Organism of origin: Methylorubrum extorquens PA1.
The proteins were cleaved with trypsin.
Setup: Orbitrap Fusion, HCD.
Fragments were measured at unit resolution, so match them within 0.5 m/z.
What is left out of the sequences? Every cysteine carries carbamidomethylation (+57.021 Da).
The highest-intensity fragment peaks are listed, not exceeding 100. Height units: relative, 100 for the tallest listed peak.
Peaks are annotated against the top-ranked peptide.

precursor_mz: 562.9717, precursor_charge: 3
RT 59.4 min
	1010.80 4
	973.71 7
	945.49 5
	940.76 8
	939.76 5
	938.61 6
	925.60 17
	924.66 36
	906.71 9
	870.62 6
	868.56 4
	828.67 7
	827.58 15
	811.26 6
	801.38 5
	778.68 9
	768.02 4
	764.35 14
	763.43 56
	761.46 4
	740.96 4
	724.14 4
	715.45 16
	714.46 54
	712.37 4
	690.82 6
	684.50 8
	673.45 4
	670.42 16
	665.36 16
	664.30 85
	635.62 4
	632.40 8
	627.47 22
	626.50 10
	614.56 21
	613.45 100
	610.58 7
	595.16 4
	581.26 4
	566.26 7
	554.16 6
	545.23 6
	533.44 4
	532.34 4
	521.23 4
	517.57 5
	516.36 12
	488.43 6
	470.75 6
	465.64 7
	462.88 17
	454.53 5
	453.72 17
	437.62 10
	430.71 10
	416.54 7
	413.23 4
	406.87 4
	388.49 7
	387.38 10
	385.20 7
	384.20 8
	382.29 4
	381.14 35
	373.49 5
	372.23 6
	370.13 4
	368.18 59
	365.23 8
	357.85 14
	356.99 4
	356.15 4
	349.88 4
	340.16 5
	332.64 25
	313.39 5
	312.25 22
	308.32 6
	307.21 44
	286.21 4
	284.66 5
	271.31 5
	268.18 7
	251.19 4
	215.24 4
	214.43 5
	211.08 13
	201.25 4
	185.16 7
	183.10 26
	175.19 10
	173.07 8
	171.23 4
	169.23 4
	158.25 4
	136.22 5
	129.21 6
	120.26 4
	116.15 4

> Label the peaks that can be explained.
  613.45 y5
  664.30 b5
  763.43 b6
  714.46 y6
  307.21 y5++
  924.66 y8
  332.64 b5++
  614.56 y5 isotope
  925.60 y8 isotope
  462.88 y8++
  715.45 y6 isotope
  665.36 b5 isotope
  827.58 y7
  357.85 y6++
  764.35 b6 isotope
  516.36 y4
  430.71 b7++
  175.19 y1
  387.38 y3
  778.68 y13++
  828.67 y7 isotope
  251.19 a2
  532.34 b4-NH3

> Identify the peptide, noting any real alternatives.
MFRNDVPITPELVR
Assignment confidence: 99%

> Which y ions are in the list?
y1, y3, y4, y5, y6, y7, y8 and y13.

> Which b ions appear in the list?
b5, b6 and b7.